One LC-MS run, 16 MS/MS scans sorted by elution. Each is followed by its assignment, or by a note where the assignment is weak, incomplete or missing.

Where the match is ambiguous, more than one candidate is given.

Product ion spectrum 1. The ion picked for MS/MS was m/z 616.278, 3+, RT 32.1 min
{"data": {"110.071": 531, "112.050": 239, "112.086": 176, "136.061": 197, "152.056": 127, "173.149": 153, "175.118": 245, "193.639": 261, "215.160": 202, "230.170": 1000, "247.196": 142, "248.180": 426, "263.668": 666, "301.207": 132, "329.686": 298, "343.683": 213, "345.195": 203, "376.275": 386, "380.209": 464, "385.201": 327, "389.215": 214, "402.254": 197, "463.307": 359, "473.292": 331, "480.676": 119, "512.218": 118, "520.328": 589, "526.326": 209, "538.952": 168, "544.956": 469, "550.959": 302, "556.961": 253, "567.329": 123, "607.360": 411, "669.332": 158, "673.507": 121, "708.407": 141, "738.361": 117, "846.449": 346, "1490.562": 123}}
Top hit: [+229.1629]-RAS[+79.9663]C[+57.0215]TSS[+79.9663]TSGSK[+229.1629]
ID confidence: possible, 45%
Alternatives: [+229.1629]-RAS[+79.9663]C[+57.0215]TS[+79.9663]STSGSK[+229.1629] (unlikely, 30%); [+229.1629]-RAS[+79.9663]C[+57.0215]T[+79.9663]SSTSGSK[+229.1629] (unlikely, 25%)
Fragment matches under the best match:
| m/z | ion |
|---|---|
| 376.275 | y1 |
| 463.307 | y2 |
| 520.328 | y3 |
| 607.360 | y4 |
| 708.407 | y5 |
| 193.639 | b1^2 |
| 389.215 | y6-H3PO4^2 |
| 526.326 | b3-H3PO4 |
| 263.668 | b3-H3PO4^2 |
| 343.683 | b4-H3PO4^2 |
| 112.086 | imm. R-NH3 |
| 230.170 | cleaved tag |

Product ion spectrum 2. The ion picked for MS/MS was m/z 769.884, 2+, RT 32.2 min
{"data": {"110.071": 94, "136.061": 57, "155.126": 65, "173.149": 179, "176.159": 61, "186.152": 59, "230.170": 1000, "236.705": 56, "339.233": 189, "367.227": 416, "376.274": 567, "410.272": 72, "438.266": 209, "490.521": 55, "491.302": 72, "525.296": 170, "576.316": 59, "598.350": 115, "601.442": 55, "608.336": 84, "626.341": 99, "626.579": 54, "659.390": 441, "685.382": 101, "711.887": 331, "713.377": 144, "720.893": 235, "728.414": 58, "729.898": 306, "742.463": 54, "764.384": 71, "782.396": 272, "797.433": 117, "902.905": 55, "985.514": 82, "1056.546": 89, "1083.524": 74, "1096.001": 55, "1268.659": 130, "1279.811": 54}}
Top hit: [+229.1629]-HASTSS[+79.9663]PADK[+229.1629]
ID confidence: confident, 99%
Fragment matches:
| m/z | ion |
|---|---|
| 376.274 | y1 |
| 491.302 | y2 |
| 659.390 | y4 |
| 367.227 | b1 |
| 438.266 | b2 |
| 525.296 | b3 |
| 626.341 | b4 |
| 713.377 | b5 |
| 728.414 | y5-H3PO4 |
| 608.336 | b4-H2O |
| 782.396 | b6-H3PO4 |
| 339.233 | a1 |
| 410.272 | a2 |
| 598.350 | a4 |
| 685.382 | a5 |
| 720.893 | precursor-H3PO4^2 |
| 110.071 | imm. H |
| 230.170 | cleaved tag |

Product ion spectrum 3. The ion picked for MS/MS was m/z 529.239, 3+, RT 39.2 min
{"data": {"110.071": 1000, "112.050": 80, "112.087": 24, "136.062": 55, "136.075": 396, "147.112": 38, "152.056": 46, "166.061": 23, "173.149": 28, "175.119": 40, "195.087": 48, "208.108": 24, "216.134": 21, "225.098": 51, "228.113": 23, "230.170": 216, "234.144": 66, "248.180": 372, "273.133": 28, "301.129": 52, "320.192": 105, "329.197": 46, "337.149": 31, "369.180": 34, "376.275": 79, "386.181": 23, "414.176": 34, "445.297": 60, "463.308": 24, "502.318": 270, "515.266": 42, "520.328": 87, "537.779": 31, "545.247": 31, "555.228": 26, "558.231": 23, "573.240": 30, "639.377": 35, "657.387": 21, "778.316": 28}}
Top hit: [+42.0106]-AYHSGYGAHGS[+79.9663]K[+229.1629]
ID confidence: probable, 85%
Alternatives: [+42.0106]-AYHS[+79.9663]GYGAHGSK[+229.1629] (unlikely, 5%)
Fragment matches under the best match:
| m/z | ion |
|---|---|
| 376.275 | y1 |
| 369.180 | y4^2 |
| 414.176 | b3 |
| 558.231 | b5 |
| 778.316 | b7 |
| 445.297 | y2-H3PO4 |
| 502.318 | y3-H3PO4 |
| 639.377 | y4-H3PO4 |
| 320.192 | y4-H3PO4^2 |
| 537.779 | y9-H3PO4^2 |
| 386.181 | a3 |
| 195.087 | internal-HG |
| 225.098 | internal-HS |
| 273.133 | internal-YH-CO |
| 301.129 | internal-YH |
| 110.071 | imm. H |
| 136.075 | imm. Y |
| 230.170 | cleaved tag |

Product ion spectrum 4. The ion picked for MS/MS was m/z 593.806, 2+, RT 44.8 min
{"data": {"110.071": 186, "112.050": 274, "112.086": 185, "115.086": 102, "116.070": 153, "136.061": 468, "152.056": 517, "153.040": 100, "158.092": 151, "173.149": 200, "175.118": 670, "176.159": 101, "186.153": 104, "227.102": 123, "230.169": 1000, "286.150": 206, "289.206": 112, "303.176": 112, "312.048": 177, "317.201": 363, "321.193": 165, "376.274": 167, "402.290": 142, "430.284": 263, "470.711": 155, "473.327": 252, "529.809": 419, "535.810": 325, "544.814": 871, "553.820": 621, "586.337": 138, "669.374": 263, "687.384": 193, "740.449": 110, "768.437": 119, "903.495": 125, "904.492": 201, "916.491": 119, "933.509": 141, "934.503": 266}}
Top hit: [+229.1629]-SISS[+79.9663]TVQR
ID confidence: possible, 60%
Alternatives: [+229.1629]-SIS[+79.9663]STVQR (unlikely, 25%); [+229.1629]-SISST[+79.9663]VQR (unlikely, 15%)
Fragment matches under the best match:
| m/z | ion |
|---|---|
| 175.118 | y1 |
| 303.176 | y2 |
| 317.201 | b1 |
| 430.284 | b2 |
| 158.092 | y1-NH3 |
| 286.150 | y2-NH3 |
| 586.337 | b4-H3PO4 |
| 687.384 | b5-H3PO4 |
| 289.206 | a1 |
| 402.290 | a2 |
| 544.814 | precursor-H3PO4^2 |
| 112.086 | imm. R-NH3 |
| 230.169 | cleaved tag |

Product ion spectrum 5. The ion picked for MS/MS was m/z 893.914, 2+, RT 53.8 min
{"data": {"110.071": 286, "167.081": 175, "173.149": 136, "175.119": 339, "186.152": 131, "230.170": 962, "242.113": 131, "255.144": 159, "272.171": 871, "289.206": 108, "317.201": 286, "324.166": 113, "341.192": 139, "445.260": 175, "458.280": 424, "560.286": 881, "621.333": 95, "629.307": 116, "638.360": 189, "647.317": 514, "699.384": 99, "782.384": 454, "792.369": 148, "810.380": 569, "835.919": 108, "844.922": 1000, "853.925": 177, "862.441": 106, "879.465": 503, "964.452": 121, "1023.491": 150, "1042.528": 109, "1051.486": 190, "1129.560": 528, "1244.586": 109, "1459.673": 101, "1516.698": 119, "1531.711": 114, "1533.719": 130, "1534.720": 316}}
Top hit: [+229.1629]-SQDSYPGSPSLS[+79.9663]PR
ID confidence: confident, 98%
Fragment matches:
| m/z | ion |
|---|---|
| 175.119 | y1 |
| 272.171 | y2 |
| 317.201 | b1 |
| 445.260 | b2 |
| 560.286 | b3 |
| 647.317 | b4 |
| 810.380 | b5 |
| 964.452 | b7 |
| 1051.486 | b8 |
| 255.144 | y2-NH3 |
| 341.192 | y3-H3PO4 |
| 638.360 | y6-H3PO4 |
| 879.465 | y9-H3PO4 |
| 1042.528 | y10-H3PO4 |
| 1129.560 | y11-H3PO4 |
| 1244.586 | y12-H3PO4 |
| 629.307 | b4-H2O |
| 792.369 | b5-H2O |
| 289.206 | a1 |
| 782.384 | a5 |
| 1023.491 | a8 |
| 844.922 | precursor-H3PO4^2 |
| 242.113 | internal-PGS |
| 230.170 | cleaved tag |

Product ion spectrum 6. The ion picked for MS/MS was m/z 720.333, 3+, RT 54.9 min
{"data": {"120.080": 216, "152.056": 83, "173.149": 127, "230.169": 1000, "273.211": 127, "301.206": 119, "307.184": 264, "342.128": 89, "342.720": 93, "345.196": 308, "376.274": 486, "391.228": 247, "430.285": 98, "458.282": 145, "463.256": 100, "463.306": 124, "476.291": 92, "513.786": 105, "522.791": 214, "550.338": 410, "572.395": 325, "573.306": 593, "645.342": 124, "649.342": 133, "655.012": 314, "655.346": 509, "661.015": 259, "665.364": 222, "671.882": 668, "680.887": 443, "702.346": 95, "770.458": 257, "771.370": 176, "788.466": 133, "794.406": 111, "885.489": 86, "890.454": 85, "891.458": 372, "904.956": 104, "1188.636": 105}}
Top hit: [+229.1629]-AS[+79.9663]SRVSGS[+79.9663]FPEDSSK[+229.1629]
ID confidence: unlikely, 25%
Alternatives: [+229.1629]-ASS[+79.9663]RVS[+79.9663]GSFPEDSSK[+229.1629] (unlikely, 25%); [+229.1629]-ASS[+79.9663]RVSGS[+79.9663]FPEDSSK[+229.1629] (unlikely, 25%); [+229.1629]-AS[+79.9663]SRVS[+79.9663]GSFPEDSSK[+229.1629] (unlikely, 25%)
Fragment matches under the best match:
| m/z | ion |
|---|---|
| 376.274 | y1 |
| 463.306 | y2 |
| 550.338 | y3 |
| 665.364 | y4 |
| 794.406 | y5 |
| 891.458 | y6 |
| 301.206 | b1 |
| 307.184 | b4-H3PO4^2 |
| 273.211 | a1 |
| 342.128 | internal-PED |
| 120.080 | imm. F |
| 230.169 | cleaved tag |

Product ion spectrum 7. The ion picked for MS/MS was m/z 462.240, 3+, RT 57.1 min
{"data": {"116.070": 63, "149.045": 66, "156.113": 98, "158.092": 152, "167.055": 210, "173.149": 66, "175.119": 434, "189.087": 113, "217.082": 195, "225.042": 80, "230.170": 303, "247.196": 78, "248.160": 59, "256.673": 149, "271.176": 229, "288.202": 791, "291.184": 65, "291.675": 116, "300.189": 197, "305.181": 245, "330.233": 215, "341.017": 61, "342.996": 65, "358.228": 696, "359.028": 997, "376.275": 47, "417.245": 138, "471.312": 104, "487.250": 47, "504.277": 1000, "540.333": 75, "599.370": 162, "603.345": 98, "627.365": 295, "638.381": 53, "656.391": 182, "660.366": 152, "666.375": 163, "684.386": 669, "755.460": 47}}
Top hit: [+229.1629]-QLS[+79.9663]SGVSEIR
ID confidence: likely, 70%
Alternatives: [+229.1629]-QLSS[+79.9663]GVSEIR (unlikely, 25%)
Fragment matches under the best match:
| m/z | ion |
|---|---|
| 175.119 | y1 |
| 288.202 | y2 |
| 417.245 | y3 |
| 504.277 | y4 |
| 603.345 | y5 |
| 660.366 | y6 |
| 358.228 | b1 |
| 471.312 | b2 |
| 158.092 | y1-NH3 |
| 271.176 | y2-NH3 |
| 487.250 | y4-NH3 |
| 540.333 | b3-H3PO4 |
| 627.365 | b4-H3PO4 |
| 684.386 | b5-H3PO4 |
| 330.233 | a1 |
| 189.087 | internal-SE-CO |
| 217.082 | internal-SE |
| 230.170 | cleaved tag |

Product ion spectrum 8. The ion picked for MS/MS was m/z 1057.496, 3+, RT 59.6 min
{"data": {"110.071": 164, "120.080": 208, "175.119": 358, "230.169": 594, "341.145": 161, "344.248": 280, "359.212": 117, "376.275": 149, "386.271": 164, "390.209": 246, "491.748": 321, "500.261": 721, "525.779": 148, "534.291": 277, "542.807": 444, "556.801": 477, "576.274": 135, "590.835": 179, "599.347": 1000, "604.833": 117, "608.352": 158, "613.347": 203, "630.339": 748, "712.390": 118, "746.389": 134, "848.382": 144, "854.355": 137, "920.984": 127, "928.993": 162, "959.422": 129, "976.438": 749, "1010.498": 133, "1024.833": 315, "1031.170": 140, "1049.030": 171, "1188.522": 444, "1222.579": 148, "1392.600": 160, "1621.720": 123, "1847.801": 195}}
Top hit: [+229.1629]-REDSRGS[+79.9663]LIPEGATGFPDQGNTGENTR
ID confidence: likely, 70%
Alternatives: [+229.1629]-REDS[+79.9663]RGSLIPEGATGFPDQGNTGENTR (unlikely, 30%)
Fragment matches under the best match:
| m/z | ion |
|---|---|
| 175.119 | y1 |
| 390.209 | y3 |
| 576.274 | y5 |
| 848.382 | y8 |
| 976.438 | y9 |
| 1188.522 | y11 |
| 1392.600 | y13 |
| 1621.720 | y16 |
| 1847.801 | y18 |
| 386.271 | b1 |
| 630.339 | b3 |
| 959.422 | y9-NH3 |
| 500.261 | b7-H3PO4^2 |
| 556.801 | b8-H3PO4^2 |
| 613.347 | b9-H3PO4^2 |
| 1049.030 | b18-H3PO4^2 |
| 1024.833 | precursor-H3PO4^3 |
| 341.145 | internal-PDQ |
| 120.080 | imm. F |
| 230.169 | cleaved tag |

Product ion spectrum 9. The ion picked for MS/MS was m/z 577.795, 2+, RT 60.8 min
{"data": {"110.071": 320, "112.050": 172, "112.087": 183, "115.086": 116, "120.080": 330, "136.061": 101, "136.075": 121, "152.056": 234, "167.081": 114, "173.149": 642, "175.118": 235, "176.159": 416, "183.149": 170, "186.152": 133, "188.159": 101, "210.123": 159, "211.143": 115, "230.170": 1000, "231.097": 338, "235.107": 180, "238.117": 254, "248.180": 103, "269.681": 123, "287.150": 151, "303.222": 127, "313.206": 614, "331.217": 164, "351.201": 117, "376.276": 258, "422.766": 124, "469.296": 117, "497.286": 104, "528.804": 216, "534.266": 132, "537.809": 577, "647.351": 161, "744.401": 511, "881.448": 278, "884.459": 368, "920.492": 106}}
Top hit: [+229.1629]-T[+79.9663]PIFRPD
ID confidence: confident, 99%
Fragment matches:
| m/z | ion |
|---|---|
| 231.097 | y2 |
| 534.266 | y4 |
| 647.351 | y5 |
| 744.401 | y6 |
| 528.804 | precursor-H3PO4^2 |
| 112.087 | imm. R-NH3 |
| 120.080 | imm. F |
| 230.170 | cleaved tag |

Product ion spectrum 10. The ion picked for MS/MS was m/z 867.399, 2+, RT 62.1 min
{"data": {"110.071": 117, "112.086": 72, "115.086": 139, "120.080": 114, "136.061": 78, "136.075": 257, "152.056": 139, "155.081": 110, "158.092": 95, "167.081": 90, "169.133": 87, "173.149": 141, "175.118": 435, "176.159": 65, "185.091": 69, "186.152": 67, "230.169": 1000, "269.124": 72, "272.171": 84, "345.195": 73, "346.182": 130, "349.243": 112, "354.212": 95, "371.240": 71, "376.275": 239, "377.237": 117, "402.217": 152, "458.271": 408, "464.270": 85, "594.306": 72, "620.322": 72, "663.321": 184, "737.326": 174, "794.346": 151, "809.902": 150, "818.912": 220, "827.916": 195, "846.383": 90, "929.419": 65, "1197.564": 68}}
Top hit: [+229.1629]-FSS[+79.9663]SIENSDSPVR
ID confidence: possible, 50%
Alternatives: [+229.1629]-FSSS[+79.9663]IENSDSPVR (unlikely, 35%); [+229.1629]-FSSSIENS[+79.9663]DSPVR (unlikely, 10%)
Fragment matches under the best match:
| m/z | ion |
|---|---|
| 175.118 | y1 |
| 371.240 | y3 |
| 458.271 | y4 |
| 377.237 | b1 |
| 464.270 | b2 |
| 158.092 | y1-NH3 |
| 354.212 | y3-NH3 |
| 620.322 | b4-H3PO4 |
| 349.243 | a1 |
| 112.086 | imm. R-NH3 |
| 120.080 | imm. F |
| 230.169 | cleaved tag |

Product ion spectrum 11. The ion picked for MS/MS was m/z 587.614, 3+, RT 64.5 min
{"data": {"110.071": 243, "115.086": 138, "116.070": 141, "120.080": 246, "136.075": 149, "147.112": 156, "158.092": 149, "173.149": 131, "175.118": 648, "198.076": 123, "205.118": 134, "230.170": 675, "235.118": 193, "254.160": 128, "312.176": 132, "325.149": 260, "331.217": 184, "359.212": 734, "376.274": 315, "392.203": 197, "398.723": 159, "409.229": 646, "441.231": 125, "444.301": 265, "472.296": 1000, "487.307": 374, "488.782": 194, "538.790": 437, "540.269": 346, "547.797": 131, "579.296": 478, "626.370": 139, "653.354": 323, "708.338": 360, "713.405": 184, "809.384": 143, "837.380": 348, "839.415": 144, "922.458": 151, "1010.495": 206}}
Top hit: [+229.1629]-EIPGS[+79.9663]EGELMPHR
ID confidence: confident, 99%
Fragment matches:
| m/z | ion |
|---|---|
| 175.118 | y1 |
| 312.176 | y2 |
| 409.229 | y3 |
| 205.118 | y3^2 |
| 540.269 | y4 |
| 653.354 | y5 |
| 839.415 | y7 |
| 359.212 | b1 |
| 472.296 | b2 |
| 626.370 | b4 |
| 158.092 | y1-NH3 |
| 392.203 | y3-NH3 |
| 1010.495 | b8-H3PO4 |
| 331.217 | a1 |
| 444.301 | a2 |
| 235.118 | internal-PH |
| 110.071 | imm. H |
| 230.170 | cleaved tag |

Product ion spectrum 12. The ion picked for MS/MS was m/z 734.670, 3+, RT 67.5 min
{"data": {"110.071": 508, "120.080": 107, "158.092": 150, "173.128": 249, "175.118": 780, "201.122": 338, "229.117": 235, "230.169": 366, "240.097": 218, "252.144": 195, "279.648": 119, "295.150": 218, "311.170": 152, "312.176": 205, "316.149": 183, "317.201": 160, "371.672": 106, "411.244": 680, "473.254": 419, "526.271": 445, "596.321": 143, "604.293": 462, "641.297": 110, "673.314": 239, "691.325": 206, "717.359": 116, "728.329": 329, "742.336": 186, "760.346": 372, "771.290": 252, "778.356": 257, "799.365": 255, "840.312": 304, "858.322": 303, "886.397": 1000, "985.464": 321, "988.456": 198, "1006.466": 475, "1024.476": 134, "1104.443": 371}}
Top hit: [+229.1629]-SSS[+79.9663]MSSIDLVSASDDVHR
ID confidence: possible, 60%
Alternatives: [+229.1629]-SS[+79.9663]SMSSIDLVSASDDVHR (unlikely, 35%)
Fragment matches under the best match:
| m/z | ion |
|---|---|
| 175.118 | y1 |
| 312.176 | y2 |
| 411.244 | y3 |
| 526.271 | y4 |
| 641.297 | y5 |
| 728.329 | y6 |
| 799.365 | y7 |
| 886.397 | y8 |
| 985.464 | y9 |
| 317.201 | b1 |
| 1104.443 | b8 |
| 158.092 | y1-NH3 |
| 295.150 | y2-NH3 |
| 473.254 | b3-H3PO4 |
| 604.293 | b4-H3PO4 |
| 691.325 | b5-H3PO4 |
| 771.290 | b5-H2O |
| 778.356 | b6-H3PO4 |
| 858.322 | b6-H2O |
| 1006.466 | b8-H3PO4 |
| 173.128 | internal-SI-CO |
| 201.122 | internal-SI |
| 229.117 | internal-ID |
| 316.149 | internal-SID |
| 110.071 | imm. H |
| 230.169 | cleaved tag |

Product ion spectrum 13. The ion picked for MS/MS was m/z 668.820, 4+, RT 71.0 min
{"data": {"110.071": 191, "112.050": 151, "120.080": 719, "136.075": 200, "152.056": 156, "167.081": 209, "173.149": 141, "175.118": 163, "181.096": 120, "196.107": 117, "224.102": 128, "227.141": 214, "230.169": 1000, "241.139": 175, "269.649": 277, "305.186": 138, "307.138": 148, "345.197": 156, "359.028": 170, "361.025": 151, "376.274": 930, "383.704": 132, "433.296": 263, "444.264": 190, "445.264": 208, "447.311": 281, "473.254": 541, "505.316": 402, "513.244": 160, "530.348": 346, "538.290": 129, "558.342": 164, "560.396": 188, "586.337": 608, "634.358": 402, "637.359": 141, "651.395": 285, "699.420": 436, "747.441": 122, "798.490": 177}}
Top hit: [+229.1629]-DQLLVESC[+57.0215]DNEELNSS[+79.9663]PGK[+229.1629]
ID confidence: possible, 40%
Alternatives: [+229.1629]-DQLLVES[+79.9663]C[+57.0215]DNEELNSSPGK[+229.1629] (unlikely, 25%); [+229.1629]-DQLLVESC[+57.0215]DNEELNS[+79.9663]SPGK[+229.1629] (unlikely, 25%)
Fragment matches under the best match:
| m/z | ion |
|---|---|
| 376.274 | y1 |
| 433.296 | y2 |
| 530.348 | y3 |
| 345.197 | b1 |
| 473.254 | b2 |
| 586.337 | b3 |
| 699.420 | b4 |
| 798.490 | b5 |
| 445.264 | a2 |
| 558.342 | a3 |
| 230.169 | cleaved tag |

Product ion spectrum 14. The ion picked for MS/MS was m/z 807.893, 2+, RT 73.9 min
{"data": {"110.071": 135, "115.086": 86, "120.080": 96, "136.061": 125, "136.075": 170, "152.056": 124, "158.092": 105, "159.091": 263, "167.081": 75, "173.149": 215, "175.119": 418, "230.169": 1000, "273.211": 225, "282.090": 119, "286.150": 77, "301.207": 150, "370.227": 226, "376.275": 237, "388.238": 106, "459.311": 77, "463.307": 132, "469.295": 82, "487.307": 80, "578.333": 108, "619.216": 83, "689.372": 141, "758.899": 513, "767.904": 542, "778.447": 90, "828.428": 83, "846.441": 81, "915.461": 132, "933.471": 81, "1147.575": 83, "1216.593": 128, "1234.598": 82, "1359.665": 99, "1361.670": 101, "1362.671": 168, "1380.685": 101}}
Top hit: [+229.1629]-ASVT[+79.9663]EESWLGAR
ID confidence: likely, 75%
Alternatives: [+229.1629]-AS[+79.9663]VTEESWLGAR (unlikely, 20%); [+229.1629]-ASVTEES[+79.9663]WLGAR (unlikely, 5%)
Fragment matches under the best match:
| m/z | ion |
|---|---|
| 175.119 | y1 |
| 689.372 | y6 |
| 301.207 | b1 |
| 388.238 | b2 |
| 487.307 | b3 |
| 158.092 | y1-NH3 |
| 286.150 | y3-NH3 |
| 1216.593 | y11-H3PO4 |
| 370.227 | b2-H2O |
| 469.295 | b3-H2O |
| 828.428 | b6-H3PO4 |
| 915.461 | b7-H3PO4 |
| 273.211 | a1 |
| 459.311 | a3 |
| 758.899 | precursor-H3PO4^2 |
| 159.091 | imm. W |
| 230.169 | cleaved tag |

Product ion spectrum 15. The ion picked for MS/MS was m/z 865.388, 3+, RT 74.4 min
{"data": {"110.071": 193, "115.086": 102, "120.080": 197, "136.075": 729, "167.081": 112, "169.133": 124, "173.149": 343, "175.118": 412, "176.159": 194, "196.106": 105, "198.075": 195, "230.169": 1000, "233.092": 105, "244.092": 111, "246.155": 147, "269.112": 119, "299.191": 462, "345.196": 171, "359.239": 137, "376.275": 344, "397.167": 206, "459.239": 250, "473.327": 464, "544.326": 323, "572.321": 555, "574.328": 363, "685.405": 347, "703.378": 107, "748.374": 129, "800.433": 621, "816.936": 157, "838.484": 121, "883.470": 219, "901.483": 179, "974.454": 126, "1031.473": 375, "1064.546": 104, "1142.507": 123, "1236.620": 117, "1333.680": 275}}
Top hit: [+229.1629]-DNLLDTYSADQGDSS[+79.9663]EGGTLAR
ID confidence: possible, 55%
Alternatives: [+229.1629]-DNLLDTYSADQGDS[+79.9663]SEGGTLAR (possible, 45%)
Fragment matches under the best match:
| m/z | ion |
|---|---|
| 175.118 | y1 |
| 246.155 | y2 |
| 359.239 | y3 |
| 574.328 | y6 |
| 703.378 | y7 |
| 345.196 | b1 |
| 459.239 | b2 |
| 572.321 | b3 |
| 685.405 | b4 |
| 800.433 | b5 |
| 901.483 | b6 |
| 1064.546 | b7 |
| 974.454 | y10-H3PO4 |
| 1031.473 | y11-H3PO4 |
| 883.470 | b6-H2O |
| 544.326 | a3 |
| 244.092 | internal-DQ |
| 136.075 | imm. Y |
| 230.169 | cleaved tag |

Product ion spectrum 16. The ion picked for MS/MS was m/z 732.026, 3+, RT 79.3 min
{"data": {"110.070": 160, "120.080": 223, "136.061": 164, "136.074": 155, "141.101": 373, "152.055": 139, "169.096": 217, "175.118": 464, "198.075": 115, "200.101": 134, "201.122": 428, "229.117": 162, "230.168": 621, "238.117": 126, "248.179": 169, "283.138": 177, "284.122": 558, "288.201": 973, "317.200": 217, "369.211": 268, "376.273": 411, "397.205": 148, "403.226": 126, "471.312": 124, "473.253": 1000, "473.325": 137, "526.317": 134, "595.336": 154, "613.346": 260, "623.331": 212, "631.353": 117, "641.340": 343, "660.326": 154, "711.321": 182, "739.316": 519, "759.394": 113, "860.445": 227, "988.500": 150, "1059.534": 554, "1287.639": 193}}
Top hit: [+229.1629]-SSS[+79.9663]PAPADIAQTVQEDLR
ID confidence: likely, 80%
Alternatives: [+229.1629]-SS[+79.9663]SPAPADIAQTVQEDLR (unlikely, 20%)
Fragment matches under the best match:
| m/z | ion |
|---|---|
| 175.118 | y1 |
| 288.201 | y2 |
| 403.226 | y3 |
| 660.326 | y5 |
| 759.394 | y6 |
| 860.445 | y7 |
| 988.500 | y8 |
| 1059.534 | y9 |
| 1287.639 | y11 |
| 317.200 | b1 |
| 739.316 | b5 |
| 473.253 | b3-H3PO4 |
| 641.340 | b5-H3PO4 |
| 711.321 | a5 |
| 141.101 | internal-PA-CO |
| 169.096 | internal-PA |
| 200.101 | internal-AQ |
| 201.122 | internal-TV |
| 229.117 | internal-DI |
| 284.122 | internal-PAD |
| 397.205 | internal-PADI |
| 230.168 | cleaved tag |

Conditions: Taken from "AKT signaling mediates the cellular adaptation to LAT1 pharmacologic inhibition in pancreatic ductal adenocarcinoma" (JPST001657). Source species: Homo sapiens. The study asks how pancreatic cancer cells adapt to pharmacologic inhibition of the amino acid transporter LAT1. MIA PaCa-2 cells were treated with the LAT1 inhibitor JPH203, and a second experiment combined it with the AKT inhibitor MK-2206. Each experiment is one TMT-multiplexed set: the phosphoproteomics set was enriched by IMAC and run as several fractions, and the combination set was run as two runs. The proteins were cleaved with trypsin. Measured on Q Exactive.